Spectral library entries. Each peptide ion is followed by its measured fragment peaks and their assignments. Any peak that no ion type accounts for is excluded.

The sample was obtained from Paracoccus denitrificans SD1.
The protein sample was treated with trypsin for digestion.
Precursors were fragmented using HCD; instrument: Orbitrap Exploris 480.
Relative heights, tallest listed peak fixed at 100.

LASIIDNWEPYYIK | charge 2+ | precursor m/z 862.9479
129.102	6	y(1)-H2O
130.086	7	y(1)-NH3
136.076	5	Imm-Y
147.113	16	y(1)
157.134	19	a(2)
159.077	3	int. AS
159.091	1	Imm-W
173.128	28	int. SI-CO
183.113	1	int. SI-H2O
185.128	36	b(2)
199.180	5	int. II-CO
201.123	15	int. SI
227.175	6	int. II
229.118	2	int. ID
230.078	1	int. DN
233.128	2	int. PY-CO
244.164	1	a(3)
254.150	54	b(3)-H2O
260.196	15	y(2)
261.124	6	int. PY
272.160	54	b(3)
296.197	2	int. SII-H2O
301.130	2	int. NW
314.207	6	int. SII
343.161	3	int. IDN
357.249	20	a(4)
367.234	36	b(4)-H2O
385.244	21	b(4)
416.153	1	int. DNW
423.260	15	y(3)
424.186	21	int. PYY
429.233	4	int. SIID
480.319	1	b(5)-H2O
498.327	1	b(5)
537.271	9	int. PYYI
545.200	5	int. DNWE
586.324	4	y(4)
613.354	1	b(6)
662.310	1	y(10)-NH3^2
683.375	100	y(5)
794.407	11	y(6)-H2O
812.417	20	y(6)
853.943	1	precursor-H2O^2
896.453	1	b(8)-NH3
913.471	1	b(8)
998.497	19	y(7)
1042.514	1	b(9)
1095.515	2	y(8)-NH3
1112.544	22	y(8)
1209.555	2	y(9)-H2O
1210.552	5	y(9)-NH3
1227.568	63	y(9)
1323.631	4	y(10)-NH3
1340.652	53	y(10)
1453.744	7	y(11)
1540.766	10	y(12)
1611.796	2	y(13)
Confidence: 0.99

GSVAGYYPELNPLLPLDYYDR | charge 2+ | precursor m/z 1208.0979
171.113	5	int. VA
175.119	15	y(1)
199.108	3	int. PE-CO
226.118	6	b(3)-H2O
227.102	6	int. PE
244.129	5	b(3)
292.129	7	int. AGY
297.155	3	b(4)-H2O
340.187	5	int. PEL
354.177	5	b(5)-H2O
453.210	4	y(3)
454.229	15	int. PELN
517.239	17	b(6)-H2O
535.251	5	b(6)
616.273	24	y(4)
680.302	11	b(7)-H2O
698.316	5	b(7)
859.445	5	y(14)^2
924.418	5	b(9)
940.981	5	y(15)^2
941.436	100	y(7)
1037.487	2	b(10)
1054.514	16	y(8)
1151.537	2	b(11)
1167.599	2	y(9)
1264.658	59	y(10)
1361.678	2	b(13)
1378.699	24	y(11)
1474.757	2	b(14)
1491.783	9	y(12)
1717.880	88	y(14)
1880.941	18	y(15)
Confidence: 0.99

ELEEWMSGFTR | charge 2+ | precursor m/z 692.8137
102.055	32	a(1)
104.053	4	Imm-M
120.081	12	Imm-F
159.092	32	Imm-W
175.119	20	y(1)
215.139	79	a(2)
225.123	30	b(2)-H2O
231.098	3	int. EE-CO
241.081	18	int. EE-H2O
243.134	37	b(2)
259.092	36	int. EE
259.138	2	y(2)-NH3
276.165	9	y(2)
316.128	6	int. EW
354.166	25	b(3)-H2O
372.177	14	b(3)
423.235	4	y(3)
427.160	7	int. EEW-H2O
434.196	2	y(7)-NH3^2
445.170	6	int. EEW
463.231	1	y(4)-NH3
473.225	2	a(4)
480.258	30	y(4)
483.207	12	b(4)-H2O
501.221	6	b(4)
507.230	2	y(8)^2
567.288	91	y(5)
659.304	2	a(5)
669.285	9	b(5)-H2O
680.316	2	y(6)-H2O
681.305	3	y(6)-NH3
687.296	2	b(5)
698.328	100	y(6)
884.408	87	y(7)
995.435	7	y(8)-H2O
1013.450	55	y(8)
1142.494	52	y(9)
Confidence: 0.99

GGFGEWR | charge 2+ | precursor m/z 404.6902
84.045	30	Imm-E-H2O
102.055	5	Imm-E
112.087	2	Imm-R-NH3
115.050	2	b(2)
120.081	100	Imm-F
129.112	2	Imm-R
158.092	7	y(1)-NH3
159.092	14	Imm-W
175.119	48	y(1)
344.171	4	y(2)-NH3
361.198	63	y(2)
395.684	70	precursor-H2O^2
430.174	7	b(5)-H2O
530.244	6	y(4)-NH3
547.262	9	y(4)
Confidence: 0.90

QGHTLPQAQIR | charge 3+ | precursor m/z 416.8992
101.071	30	a(1)
110.072	32	Imm-H
158.092	7	a(2)
175.119	56	y(1)
203.595	16	b(4)-H2O^2
271.177	7	y(2)-NH3
288.203	25	y(2)
306.119	5	b(3)-NH3
317.670	5	b(6)^2
348.194	36	y(6)-NH3^2
356.709	49	y(6)^2
406.182	17	b(4)-H2O
407.170	16	b(4)-NH3
424.197	13	b(4)
487.299	100	y(4)
519.268	27	b(5)-H2O
520.251	27	b(5)-NH3
537.276	37	b(5)
598.328	47	y(5)-NH3
615.357	43	y(5)
634.334	7	b(6)
695.377	7	y(6)-NH3
712.409	43	y(6)
Confidence: 0.99